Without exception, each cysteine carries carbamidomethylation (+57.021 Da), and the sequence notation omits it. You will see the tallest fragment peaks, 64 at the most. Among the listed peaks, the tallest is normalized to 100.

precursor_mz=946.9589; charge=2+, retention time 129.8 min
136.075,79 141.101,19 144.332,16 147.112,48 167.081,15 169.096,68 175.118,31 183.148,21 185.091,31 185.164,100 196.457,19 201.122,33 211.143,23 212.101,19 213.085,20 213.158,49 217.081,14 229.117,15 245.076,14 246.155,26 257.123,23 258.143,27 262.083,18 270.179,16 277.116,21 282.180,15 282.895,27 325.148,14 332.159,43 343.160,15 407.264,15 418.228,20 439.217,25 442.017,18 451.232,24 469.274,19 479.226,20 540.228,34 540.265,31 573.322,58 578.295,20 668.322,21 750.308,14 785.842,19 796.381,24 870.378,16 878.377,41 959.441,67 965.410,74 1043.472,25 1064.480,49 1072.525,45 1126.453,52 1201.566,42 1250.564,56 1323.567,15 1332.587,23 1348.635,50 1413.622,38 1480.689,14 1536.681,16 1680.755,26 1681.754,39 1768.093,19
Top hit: LVGSGMFEIYQQTYEK - 99%
PTMs: none; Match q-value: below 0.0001; Organism: Sparus aurata; Neutral mass: 1891.903 Da; Order not shown by the fragments: L1-V2, G5-M6, Y14-E15
Matched peaks: a2 (185.16), Imm-Y (136.08), y7 (959.44), y10 (1348.64), b2 (213.16), y1 (147.11), y8 (1072.53), y9 (1201.57), y14 isotope (1681.75), y4 (540.27), y2-H2O (258.14), y14 (1680.76), y3 (439.22), y6 (796.38), y5 (668.32), b3 (270.18), y12 (1536.68)

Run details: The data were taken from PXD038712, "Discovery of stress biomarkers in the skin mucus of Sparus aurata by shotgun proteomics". Sample source (organism): Sparus aurata. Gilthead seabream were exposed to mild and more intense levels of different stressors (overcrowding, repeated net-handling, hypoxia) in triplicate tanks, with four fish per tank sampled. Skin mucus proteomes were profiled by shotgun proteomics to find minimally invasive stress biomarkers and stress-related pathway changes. Experimental condition: material: skin mucus; treatment: repeated net-handling. Cleaved with trypsin. Run on Q Exactive.